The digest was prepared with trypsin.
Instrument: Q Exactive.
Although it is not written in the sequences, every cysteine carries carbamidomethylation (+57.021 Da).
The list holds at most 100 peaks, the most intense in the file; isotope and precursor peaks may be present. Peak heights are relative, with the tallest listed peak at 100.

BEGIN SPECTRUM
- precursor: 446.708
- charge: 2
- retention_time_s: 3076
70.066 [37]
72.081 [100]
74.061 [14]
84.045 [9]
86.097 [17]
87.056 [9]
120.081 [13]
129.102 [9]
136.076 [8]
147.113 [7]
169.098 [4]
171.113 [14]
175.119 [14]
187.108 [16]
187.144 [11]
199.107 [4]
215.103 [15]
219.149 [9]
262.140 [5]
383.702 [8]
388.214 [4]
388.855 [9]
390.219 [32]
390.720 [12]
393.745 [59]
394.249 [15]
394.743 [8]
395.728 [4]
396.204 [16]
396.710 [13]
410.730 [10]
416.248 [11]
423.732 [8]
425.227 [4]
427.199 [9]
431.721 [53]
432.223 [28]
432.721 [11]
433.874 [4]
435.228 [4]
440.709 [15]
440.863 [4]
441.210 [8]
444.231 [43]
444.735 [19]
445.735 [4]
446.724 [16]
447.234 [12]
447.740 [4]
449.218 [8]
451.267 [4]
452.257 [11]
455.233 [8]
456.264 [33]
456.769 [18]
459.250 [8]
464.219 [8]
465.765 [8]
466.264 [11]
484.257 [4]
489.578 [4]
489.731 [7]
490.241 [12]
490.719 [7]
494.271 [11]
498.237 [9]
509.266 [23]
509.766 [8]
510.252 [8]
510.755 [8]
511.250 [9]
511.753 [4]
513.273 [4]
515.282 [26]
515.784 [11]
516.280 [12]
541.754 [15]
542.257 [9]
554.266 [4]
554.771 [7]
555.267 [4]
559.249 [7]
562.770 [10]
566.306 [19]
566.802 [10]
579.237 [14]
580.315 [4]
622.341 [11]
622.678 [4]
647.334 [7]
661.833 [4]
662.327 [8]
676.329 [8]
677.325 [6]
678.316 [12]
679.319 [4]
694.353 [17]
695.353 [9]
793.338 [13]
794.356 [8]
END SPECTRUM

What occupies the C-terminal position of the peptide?
K (lysine).

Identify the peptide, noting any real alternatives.
VDVDAMDK, probability 99%

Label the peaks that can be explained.
72.081,imm. V
187.108,a2
215.103,b2
579.237,y5
793.338,y7
678.316,y6
129.102,y1-H2O
464.219,y4
147.113,y1
262.140,y2
679.319,y6 iso1

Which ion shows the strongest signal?
m/z 72.081 is assigned as imm. V, that is, the immonium ion of valine.

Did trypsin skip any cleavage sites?
No site was missed.

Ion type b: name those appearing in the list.
b2.